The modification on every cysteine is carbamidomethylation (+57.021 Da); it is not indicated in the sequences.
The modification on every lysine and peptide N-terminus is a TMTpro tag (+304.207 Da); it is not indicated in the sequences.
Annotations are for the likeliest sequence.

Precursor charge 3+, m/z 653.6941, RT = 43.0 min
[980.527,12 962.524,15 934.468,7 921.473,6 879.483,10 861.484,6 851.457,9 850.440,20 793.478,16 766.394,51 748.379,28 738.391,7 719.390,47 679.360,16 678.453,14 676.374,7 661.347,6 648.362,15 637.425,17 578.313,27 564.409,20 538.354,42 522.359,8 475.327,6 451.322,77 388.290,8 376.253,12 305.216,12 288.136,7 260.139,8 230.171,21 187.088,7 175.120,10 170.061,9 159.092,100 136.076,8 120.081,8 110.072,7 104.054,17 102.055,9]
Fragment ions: imm. E (102.055), imm. M (104.054), imm. W (159.092), whole tag (305.216), y1 (451.322), y2 (538.354), y3 (637.425), b3 (648.362), b4 (719.390), b5 (850.440), b6 (921.473)
ID: EVDAMAGSAWVSK
Assignment confidence: 99%
Runners-up: n/a
Modified residues: only the fixed ones
Molecular formula: C74[13C]14H141N17[15N]4O26S
Theoretical neutral mass: 1958.0428 Da
Bond coverage: 7 of 12
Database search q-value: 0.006
Source protein: Isocitrate dehydrogenase [NAD] subunit, mitochondrial (Idh3a, A0A1L1STE6)
Position in protein: 15-27
Organism: Mus musculus
Order taken from the database: E1-D3, G7-W10

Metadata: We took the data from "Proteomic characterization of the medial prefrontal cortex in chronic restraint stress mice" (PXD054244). The biological source of the sample is Mus musculus. The sample: material: medial prefrontal cortex. Digest: trypsin. The measurements were made on Orbitrap Fusion Lumos.